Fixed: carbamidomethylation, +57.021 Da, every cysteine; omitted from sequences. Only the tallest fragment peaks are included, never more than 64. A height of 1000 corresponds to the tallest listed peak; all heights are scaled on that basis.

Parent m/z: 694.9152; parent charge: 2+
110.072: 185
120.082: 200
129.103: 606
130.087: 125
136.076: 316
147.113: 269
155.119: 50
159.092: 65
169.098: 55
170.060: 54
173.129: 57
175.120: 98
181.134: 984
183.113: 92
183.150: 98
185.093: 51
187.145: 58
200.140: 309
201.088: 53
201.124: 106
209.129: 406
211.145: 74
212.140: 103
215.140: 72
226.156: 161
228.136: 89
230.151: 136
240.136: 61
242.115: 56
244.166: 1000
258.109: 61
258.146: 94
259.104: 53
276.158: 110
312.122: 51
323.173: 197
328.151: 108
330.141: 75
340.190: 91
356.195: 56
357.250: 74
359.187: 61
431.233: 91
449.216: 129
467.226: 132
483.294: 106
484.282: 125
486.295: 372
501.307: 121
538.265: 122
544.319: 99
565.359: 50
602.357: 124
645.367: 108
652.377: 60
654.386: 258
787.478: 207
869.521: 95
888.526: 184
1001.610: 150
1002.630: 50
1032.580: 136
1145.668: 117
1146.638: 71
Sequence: ASTKLTPIGYIPK
Reliability: 0.99
Alternative assignments: none
Formula: C65H109N15O18
Error: +6.0 ppm
Share of listed intensity explained: 42%
Precursor neutral mass: 1387.816 Da
Residues the ladder does not order: A1-T3, P7-G9
Annotated peaks: y1 at 147.113; y2 at 244.166; y3 at 357.250; y7 at 787.478; y8 at 888.526; y9 at 1001.610; y10++ at 565.359; b5 at 501.307; b6 at 602.357; b9 at 869.521; b10 at 1032.580; b11 at 1145.668; y1-H2O at 129.103; y1-NH3 at 130.087; y2-H2O at 226.156; b3-H2O at 242.115; b5-H2O at 483.294; b5-NH3 at 484.282; internal-PIGY at 431.233; internal-PIGYI at 544.319; immonium Y at 136.076

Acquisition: Organism: Homo sapiens. Proteolysis was carried out with trypsin. Note that the data were acquired on Q Exactive with HCD fragmentation.